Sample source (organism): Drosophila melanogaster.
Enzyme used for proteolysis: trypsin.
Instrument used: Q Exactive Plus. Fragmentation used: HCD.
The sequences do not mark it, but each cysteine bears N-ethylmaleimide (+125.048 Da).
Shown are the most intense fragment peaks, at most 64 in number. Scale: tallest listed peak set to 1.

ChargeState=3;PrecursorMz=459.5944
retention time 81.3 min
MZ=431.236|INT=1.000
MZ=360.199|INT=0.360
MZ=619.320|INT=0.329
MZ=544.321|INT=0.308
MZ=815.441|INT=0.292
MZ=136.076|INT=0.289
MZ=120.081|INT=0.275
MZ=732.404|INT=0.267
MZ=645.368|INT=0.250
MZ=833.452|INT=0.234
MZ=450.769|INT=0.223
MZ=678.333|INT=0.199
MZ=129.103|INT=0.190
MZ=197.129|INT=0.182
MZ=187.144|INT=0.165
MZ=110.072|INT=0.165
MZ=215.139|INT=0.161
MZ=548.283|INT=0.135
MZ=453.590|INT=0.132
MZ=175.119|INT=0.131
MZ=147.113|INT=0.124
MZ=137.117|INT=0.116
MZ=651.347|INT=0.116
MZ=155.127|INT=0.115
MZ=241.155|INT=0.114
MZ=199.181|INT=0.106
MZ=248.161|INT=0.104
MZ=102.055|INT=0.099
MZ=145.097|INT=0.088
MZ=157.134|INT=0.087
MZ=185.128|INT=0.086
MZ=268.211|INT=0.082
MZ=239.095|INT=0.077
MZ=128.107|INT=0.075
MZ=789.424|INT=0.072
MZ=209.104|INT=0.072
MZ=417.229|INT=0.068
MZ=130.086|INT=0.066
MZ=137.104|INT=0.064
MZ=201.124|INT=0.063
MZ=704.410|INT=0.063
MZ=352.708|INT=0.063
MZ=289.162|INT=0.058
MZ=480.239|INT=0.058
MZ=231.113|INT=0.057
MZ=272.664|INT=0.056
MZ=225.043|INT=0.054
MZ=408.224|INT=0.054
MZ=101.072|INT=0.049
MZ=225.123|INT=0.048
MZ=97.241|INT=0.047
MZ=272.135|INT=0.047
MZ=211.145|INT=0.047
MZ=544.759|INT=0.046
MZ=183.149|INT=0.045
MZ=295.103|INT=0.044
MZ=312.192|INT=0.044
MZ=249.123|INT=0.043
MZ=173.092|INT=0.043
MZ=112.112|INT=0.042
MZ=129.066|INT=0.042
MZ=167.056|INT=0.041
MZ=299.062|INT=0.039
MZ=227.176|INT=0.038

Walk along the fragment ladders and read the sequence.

A neutral mass of 1375.761 Da follows from the precursor at m/z 459.5944 with charge 3+.

We read the y series from the C-terminus, starting from water plus a proton (19.018):
y1 175.119: +156.101 = R
y2 289.162: +114.043 = N
y3 360.199: +71.037 = A
y4 431.236: +71.037 = A
y5 544.321: +113.085 = L/I
y6 645.368: +101.047 = T
Intact peptide (MH+) less the final y ion: 731.40 = a stretch that the mass alone does not identify

The b-ion series, read from the N-terminus, with a start of 1.007 (one proton):
b 548.283: +547.276 = a stretch that the mass alone does not identify
b 619.320: +71.037 = A
b 732.404: +113.084 = L/I
b 833.452: +101.048 = T

So far the sequence reads {547.276}ALTLAANR, with masses in place of the unread parts. Leu and Ile weigh the same, so both are written L.

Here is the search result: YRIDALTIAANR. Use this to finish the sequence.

The gap of 547.276 is YRID, calculated 547.275.
Its calculated mass is 1375.757 Da, and the precursor gives 1375.761.

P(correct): 99%
Peaks accounted for: {"Y immonium": 136.076, "int. AL-CO": 157.134, "y1": 175.119, "int. AL": 185.128, "int. LT-CO": 187.144, "int. LT-H2O": 197.129, "int. LT": 215.139, "y2-NH3": 272.135, "y5++": 272.664, "y2": 289.162, "y3": 360.199, "b7-H2O++": 408.224, "b7++": 417.229, "y4": 431.236, "precursor-H2O+++": 453.590, "y5": 544.321, "b4": 548.283, "b5": 619.320, "y6": 645.368, "a6": 704.410, "b6": 732.404, "b7-H2O": 815.441, "b7": 833.452}